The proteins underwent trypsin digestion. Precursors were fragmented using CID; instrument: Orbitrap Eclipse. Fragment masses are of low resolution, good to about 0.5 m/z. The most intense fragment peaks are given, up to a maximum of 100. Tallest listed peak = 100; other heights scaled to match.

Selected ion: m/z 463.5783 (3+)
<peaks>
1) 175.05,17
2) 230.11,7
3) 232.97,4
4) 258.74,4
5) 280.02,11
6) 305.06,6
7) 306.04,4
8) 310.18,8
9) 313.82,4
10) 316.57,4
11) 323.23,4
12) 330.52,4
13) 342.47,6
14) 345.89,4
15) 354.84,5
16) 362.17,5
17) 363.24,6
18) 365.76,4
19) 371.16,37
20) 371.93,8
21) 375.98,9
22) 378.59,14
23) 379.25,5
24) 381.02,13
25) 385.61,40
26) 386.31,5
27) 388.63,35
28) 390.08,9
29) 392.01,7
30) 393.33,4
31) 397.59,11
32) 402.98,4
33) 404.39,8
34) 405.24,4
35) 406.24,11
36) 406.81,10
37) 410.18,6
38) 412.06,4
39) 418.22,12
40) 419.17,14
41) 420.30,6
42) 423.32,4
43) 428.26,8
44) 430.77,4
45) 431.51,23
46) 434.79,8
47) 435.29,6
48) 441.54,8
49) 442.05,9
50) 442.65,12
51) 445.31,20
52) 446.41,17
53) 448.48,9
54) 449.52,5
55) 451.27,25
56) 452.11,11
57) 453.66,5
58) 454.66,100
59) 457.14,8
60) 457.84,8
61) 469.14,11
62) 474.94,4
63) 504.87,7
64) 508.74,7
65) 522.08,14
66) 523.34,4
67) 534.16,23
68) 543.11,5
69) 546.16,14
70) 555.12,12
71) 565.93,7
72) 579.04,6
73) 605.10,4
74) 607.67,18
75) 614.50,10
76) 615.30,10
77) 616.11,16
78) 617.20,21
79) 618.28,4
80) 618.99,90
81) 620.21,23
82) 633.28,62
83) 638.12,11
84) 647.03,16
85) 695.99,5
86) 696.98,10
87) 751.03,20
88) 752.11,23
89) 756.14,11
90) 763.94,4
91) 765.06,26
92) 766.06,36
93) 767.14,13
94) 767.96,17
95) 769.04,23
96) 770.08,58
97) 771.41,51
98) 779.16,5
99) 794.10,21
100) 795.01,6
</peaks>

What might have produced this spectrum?
1. [TMTpro]-TQVHPW[Dioxidation]ER (confidence 90%)

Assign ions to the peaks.
175.05: y(1), 522.08: y(3), 618.99: y(4), 310.18: y(4)(2+), 756.14: y(5), 378.59: y(5)(2+), 406.24: b(1), 534.16: b(2), 633.28: b(3), 770.08: b(4), 385.61: b(4)(2+), 607.67: b(7)(2+), 615.30: b(3)-H2O

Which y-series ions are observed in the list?
y1, y3, y4 and y5.

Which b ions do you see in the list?
b1, b2, b3, b4 and b7.

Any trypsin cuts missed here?
Missed cleavages: none.